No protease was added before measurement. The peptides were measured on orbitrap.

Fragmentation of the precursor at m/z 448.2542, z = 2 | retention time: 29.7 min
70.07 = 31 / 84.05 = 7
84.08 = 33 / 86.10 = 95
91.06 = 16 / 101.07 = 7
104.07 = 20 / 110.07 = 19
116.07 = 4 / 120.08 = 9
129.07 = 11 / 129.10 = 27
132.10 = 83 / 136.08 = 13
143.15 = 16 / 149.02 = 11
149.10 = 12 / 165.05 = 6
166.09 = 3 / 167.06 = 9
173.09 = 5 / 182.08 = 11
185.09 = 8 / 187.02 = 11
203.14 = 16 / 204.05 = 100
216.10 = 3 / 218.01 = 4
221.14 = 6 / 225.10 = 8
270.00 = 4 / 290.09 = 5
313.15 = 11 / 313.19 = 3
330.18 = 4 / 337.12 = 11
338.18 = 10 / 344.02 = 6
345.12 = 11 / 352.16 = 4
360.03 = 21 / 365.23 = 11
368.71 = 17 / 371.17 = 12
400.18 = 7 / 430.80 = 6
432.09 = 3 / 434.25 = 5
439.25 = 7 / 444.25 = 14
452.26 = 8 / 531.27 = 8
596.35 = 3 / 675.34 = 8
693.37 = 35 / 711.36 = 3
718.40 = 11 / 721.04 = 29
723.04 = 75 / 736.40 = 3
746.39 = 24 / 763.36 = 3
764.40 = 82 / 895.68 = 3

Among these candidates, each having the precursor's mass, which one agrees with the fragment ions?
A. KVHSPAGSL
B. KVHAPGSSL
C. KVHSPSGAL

C = KVHSPSGAL. Matched b and y ion counts: 6 for A, 4 for B and 8 for C.

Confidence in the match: almost certain, 98%
Ion assignments:
m/z 132.10: y1
m/z 203.14: y2
m/z 444.25: y5
m/z 531.27: y6
m/z 365.23: b3
m/z 452.26: b4
m/z 693.37: b7
m/z 764.40: b8
m/z 434.25: b4-H2O
m/z 338.18: b7-H2O++
m/z 746.39: b8-H2O
m/z 439.25: prec-H2O++
m/z 101.07: int GA-CO
m/z 129.07: int GA
m/z 185.09: int SP
m/z 216.10: int SGA
m/z 225.10: int HS
m/z 313.15: int PSGA
m/z 70.07: immonium P
m/z 84.08: immonium K-NH3
m/z 86.10: immonium L/I
m/z 110.07: immonium H